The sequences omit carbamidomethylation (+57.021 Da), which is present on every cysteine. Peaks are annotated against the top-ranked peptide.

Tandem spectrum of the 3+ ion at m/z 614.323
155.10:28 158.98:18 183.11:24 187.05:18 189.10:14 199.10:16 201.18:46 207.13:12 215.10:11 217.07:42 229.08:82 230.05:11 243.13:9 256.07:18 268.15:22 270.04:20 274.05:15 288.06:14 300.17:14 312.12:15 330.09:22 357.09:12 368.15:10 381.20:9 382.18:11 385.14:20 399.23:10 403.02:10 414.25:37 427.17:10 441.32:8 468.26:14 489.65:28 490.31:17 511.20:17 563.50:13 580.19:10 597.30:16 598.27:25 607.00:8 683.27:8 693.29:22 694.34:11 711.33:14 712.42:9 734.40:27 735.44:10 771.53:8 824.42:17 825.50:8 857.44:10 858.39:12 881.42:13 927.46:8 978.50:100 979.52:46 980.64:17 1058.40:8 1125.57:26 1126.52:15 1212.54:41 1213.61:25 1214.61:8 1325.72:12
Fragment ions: 155.10 = y1 | 268.15 = y2 | 381.20 = y3 | 468.26 = y4 | 597.30 = y5 | 734.40 = y6 | 881.42 = y7 | 441.32 = y7++ | 978.50 = y8 | 489.65 = y8++ | 1125.57 = y9 | 563.50 = y9++ | 1212.54 = y10 | 607.00 = y10++ | 1325.72 = y11 | 771.53 = y13++ | 229.08 = b2 | 300.17 = b3 | 201.18 = a2 | 735.44 = y6 iso1 | 979.52 = y8 iso1 | 1126.52 = y9 iso1 | 1213.61 = y10 iso1
Possible peptides:
  IDASELSFPFHESILK(+8), 99%
Modified residues: a heavy SILAC label on K16; Formula: C79[13C]6H129N17[15N]2O26; Intensity explained: 50%; Backbone bonds with an ion: 13 of 15; Species: Homo sapiens; Measured neutral mass: 1839.947 Da; Residues whose order the peaks leave open: I1-D2, S4-E5

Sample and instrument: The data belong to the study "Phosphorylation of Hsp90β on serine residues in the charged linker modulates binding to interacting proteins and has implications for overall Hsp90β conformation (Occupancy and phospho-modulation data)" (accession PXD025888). The sample is from Homo sapiens. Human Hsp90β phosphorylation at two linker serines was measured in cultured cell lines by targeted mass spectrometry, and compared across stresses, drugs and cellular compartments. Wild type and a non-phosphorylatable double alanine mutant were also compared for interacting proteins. Recorded on Orbitrap Fusion. Low-resolution MS/MS; allow 0.5 m/z on fragment masses.